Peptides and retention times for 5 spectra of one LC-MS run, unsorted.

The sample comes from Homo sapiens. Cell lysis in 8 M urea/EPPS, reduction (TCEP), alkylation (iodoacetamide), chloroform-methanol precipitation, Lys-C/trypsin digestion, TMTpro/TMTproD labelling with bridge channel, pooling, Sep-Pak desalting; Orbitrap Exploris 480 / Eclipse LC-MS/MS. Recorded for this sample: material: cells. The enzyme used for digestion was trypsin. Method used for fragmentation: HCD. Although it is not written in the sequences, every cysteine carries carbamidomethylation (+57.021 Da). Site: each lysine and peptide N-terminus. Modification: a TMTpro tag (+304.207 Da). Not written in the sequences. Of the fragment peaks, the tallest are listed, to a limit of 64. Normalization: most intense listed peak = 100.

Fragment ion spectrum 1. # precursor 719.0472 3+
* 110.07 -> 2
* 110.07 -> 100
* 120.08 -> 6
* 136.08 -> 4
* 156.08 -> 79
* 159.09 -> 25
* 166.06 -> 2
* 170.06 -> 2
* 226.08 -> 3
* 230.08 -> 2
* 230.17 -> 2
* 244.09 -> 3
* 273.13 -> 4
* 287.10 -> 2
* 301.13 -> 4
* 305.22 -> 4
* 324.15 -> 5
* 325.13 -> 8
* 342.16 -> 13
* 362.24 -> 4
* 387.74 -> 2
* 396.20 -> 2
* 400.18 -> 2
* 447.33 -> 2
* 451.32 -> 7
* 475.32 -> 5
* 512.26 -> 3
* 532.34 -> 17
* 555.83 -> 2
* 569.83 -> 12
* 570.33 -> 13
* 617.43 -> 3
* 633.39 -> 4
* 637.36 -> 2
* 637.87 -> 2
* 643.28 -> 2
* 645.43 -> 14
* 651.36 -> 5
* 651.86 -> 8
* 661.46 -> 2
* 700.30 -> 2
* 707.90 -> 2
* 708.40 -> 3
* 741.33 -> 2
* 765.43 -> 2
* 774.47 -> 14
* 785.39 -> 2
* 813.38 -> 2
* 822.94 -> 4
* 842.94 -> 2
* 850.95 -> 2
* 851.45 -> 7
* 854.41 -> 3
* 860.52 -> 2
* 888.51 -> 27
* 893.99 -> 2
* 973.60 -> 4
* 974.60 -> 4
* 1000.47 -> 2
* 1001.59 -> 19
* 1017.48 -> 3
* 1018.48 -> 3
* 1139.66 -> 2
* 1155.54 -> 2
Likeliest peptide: GIGIENIHYLNDGLWH (firm, 99%)
Explained peaks:
- 110.07: imm(H)
- 136.08: imm(Y)
- 156.08: y1
- 159.09: imm(W)
- 226.08: internal EN-H2O
- 230.08: internal ND
- 244.09: internal EN
- 273.13: internal HY-CO
- 287.10: internal NDG
- 301.13: internal HY
- 305.22: whole tag
- 324.15: y2-H2O
- 342.16: y2
- 362.24: b1
- 400.18: internal LNDG
- 447.33: a2
- 475.32: b2
- 512.26: y4
- 532.34: b3
- 569.83: b8^2+
- 570.33: b8^2+ M+1
- 617.43: a4
- 645.43: b4
- 651.36: b9^2+
- 707.90: b10^2+
- 708.40: b10^2+ M+1
- 741.33: y6
- 774.47: b5
- 850.95: b13^2+
- 854.41: y7
- 860.52: a6
- 888.51: b6
- 973.60: a7
- 974.60: a7 M+1
- 1001.59: b7
- 1017.48: y8
- 1018.48: y8 M+1
RT (min): 79.2

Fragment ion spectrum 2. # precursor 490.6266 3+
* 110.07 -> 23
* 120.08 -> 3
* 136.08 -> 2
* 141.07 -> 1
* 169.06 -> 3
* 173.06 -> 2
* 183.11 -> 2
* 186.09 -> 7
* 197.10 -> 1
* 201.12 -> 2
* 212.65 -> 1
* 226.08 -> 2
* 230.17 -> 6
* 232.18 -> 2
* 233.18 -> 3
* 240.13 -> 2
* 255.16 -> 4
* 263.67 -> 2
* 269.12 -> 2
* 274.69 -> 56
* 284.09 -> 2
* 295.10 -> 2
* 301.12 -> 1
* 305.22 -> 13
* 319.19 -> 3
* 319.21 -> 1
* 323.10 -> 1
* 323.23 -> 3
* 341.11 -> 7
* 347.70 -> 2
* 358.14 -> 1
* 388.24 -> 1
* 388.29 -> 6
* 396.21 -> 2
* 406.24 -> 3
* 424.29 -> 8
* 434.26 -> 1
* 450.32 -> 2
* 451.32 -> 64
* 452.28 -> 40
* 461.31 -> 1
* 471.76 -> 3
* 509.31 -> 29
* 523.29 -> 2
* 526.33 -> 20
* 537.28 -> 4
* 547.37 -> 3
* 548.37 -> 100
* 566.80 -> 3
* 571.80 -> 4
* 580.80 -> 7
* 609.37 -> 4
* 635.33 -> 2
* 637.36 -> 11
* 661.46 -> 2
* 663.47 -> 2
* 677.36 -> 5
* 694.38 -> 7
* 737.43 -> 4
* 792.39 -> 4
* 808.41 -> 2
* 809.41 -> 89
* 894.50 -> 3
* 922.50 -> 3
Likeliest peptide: FGQGDLPK (firm, 99%)
Explained peaks:
- 120.08: imm(F)
- 173.06: internal GD
- 186.09: internal GQ
- 274.69: y2^2+
- 301.12: internal QGD
- 305.22: whole tag
- 358.14: internal GQGD
- 424.29: a1
- 451.32: y1
- 452.28: b1
- 509.31: b2
- 548.37: y2
- 609.37: a3
- 637.36: b3
- 661.46: y3
- 677.36: b4-NH3
- 694.38: b4
- 792.39: b5-NH3
- 809.41: b5
- 894.50: a6
- 922.50: b6
RT (min): 43.1

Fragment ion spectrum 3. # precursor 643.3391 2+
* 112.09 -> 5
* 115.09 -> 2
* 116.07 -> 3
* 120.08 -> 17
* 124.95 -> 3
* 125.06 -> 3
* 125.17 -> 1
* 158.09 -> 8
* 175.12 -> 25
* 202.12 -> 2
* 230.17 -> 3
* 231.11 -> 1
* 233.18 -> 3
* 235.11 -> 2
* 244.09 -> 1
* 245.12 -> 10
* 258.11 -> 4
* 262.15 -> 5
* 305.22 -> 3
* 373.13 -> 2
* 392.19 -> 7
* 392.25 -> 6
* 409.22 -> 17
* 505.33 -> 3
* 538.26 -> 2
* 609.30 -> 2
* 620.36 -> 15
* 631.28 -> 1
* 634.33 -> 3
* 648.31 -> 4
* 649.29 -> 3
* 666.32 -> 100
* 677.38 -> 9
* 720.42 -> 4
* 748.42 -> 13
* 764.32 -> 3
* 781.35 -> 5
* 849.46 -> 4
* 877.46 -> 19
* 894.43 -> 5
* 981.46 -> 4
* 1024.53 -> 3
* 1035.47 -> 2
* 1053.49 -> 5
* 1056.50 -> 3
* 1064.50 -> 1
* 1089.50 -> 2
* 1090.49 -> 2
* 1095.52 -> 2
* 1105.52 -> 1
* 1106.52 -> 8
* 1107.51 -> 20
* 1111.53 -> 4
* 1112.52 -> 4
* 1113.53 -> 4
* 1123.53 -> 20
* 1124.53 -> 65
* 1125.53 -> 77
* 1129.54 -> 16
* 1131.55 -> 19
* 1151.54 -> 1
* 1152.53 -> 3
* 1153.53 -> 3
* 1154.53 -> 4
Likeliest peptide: SLDGAEFSR (firm, 99%)
Explained peaks:
- 112.09: imm(R-NH3)
- 120.08: imm(F)
- 158.09: y1-NH3
- 175.12: y1
- 235.11: internal FS
- 244.09: internal DGA
- 245.12: y2-NH3
- 258.11: internal GAE
- 262.15: y2
- 305.22: whole tag
- 373.13: internal DGAE
- 392.19: y3-NH3
- 392.25: b1
- 409.22: y3
- 505.33: b2
- 538.26: y4
- 609.30: y5
- 620.36: b3
- 634.33: prec-H2O^2+
- 648.31: y6-H2O
- 649.29: y6-NH3
- 666.32: y6
- 677.38: b4
- 720.42: a5
- 748.42: b5
- 764.32: y7-NH3
- 781.35: y7
- 849.46: a6
- 877.46: b6
- 894.43: y8
- 1024.53: b7
RT (min): 24.9

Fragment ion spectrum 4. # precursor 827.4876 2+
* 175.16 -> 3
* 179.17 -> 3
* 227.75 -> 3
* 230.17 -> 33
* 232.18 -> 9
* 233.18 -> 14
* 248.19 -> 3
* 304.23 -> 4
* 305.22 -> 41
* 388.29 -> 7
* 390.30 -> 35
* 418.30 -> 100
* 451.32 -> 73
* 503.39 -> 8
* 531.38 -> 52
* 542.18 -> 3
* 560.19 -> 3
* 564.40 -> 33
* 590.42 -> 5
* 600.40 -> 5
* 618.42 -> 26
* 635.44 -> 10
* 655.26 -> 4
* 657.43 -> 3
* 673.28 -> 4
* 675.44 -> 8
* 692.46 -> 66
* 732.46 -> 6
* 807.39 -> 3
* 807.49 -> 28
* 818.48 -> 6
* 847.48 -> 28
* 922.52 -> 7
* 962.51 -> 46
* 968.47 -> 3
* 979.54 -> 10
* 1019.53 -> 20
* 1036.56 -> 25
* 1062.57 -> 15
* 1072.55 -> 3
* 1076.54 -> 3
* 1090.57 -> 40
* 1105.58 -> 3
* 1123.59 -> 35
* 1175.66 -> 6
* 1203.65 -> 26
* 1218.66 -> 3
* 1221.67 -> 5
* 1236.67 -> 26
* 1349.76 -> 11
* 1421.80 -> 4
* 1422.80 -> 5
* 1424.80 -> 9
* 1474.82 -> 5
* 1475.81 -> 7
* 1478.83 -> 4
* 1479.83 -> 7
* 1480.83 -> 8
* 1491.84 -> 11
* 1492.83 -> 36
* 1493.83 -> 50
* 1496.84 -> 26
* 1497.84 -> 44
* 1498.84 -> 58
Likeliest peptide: LLSGGDDGALK (firm, 99%)
Explained peaks:
- 305.22: whole tag
- 390.30: a1
- 418.30: b1
- 451.32: y1
- 503.39: a2
- 531.38: b2
- 564.40: y2
- 590.42: a3
- 600.40: b3-H2O
- 618.42: b3
- 635.44: y3
- 657.43: b4-H2O
- 675.44: b4
- 692.46: y4
- 732.46: b5
- 807.49: y5
- 818.48: prec-H2O^2+
- 847.48: b6
- 922.52: y6
- 962.51: b7
- 979.54: y7
- 1019.53: b8
- 1036.56: y8
- 1062.57: a9
- 1072.55: b9-H2O
- 1090.57: b9
- 1105.58: y9-H2O
- 1123.59: y9
- 1175.66: a10
- 1203.65: b10
- 1218.66: y10-H2O
- 1236.67: y10
RT (min): 52.9

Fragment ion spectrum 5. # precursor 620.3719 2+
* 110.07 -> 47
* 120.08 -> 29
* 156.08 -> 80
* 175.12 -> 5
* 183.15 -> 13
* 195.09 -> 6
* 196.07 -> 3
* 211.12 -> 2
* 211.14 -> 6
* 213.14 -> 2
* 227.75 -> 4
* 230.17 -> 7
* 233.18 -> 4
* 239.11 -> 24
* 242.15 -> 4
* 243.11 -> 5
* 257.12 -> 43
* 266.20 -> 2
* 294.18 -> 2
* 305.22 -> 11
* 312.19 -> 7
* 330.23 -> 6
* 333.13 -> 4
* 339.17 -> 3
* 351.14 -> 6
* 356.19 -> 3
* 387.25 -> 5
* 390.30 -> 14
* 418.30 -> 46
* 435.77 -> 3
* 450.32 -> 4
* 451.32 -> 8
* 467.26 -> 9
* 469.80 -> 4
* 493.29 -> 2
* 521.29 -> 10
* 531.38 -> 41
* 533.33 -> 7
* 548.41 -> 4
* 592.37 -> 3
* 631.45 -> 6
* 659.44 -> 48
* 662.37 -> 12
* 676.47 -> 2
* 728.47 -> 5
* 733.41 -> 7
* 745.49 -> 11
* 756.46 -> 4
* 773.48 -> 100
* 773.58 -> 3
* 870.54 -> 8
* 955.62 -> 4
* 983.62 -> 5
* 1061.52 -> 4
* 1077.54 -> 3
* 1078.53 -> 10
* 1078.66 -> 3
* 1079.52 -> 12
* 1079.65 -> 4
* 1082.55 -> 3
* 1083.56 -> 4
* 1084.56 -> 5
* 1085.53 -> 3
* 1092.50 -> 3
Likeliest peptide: ILQNPITH (firm, 99%)
Explained peaks:
- 110.07: imm(H)
- 156.08: y1
- 183.15: internal PI-CO
- 211.14: internal PI
- 239.11: y2-H2O
- 242.15: internal LQ
- 243.11: internal QN
- 257.12: y2
- 294.18: internal PIT-H2O
- 305.22: whole tag
- 312.19: internal PIT
- 356.19: internal LQN
- 390.30: a1
- 418.30: b1
- 467.26: y4
- 531.38: b2
- 631.45: a3
- 659.44: b3
- 745.49: a4
- 756.46: b4-NH3
- 773.48: b4
- 870.54: b5
- 955.62: a6
- 983.62: b6
RT (min): 46.9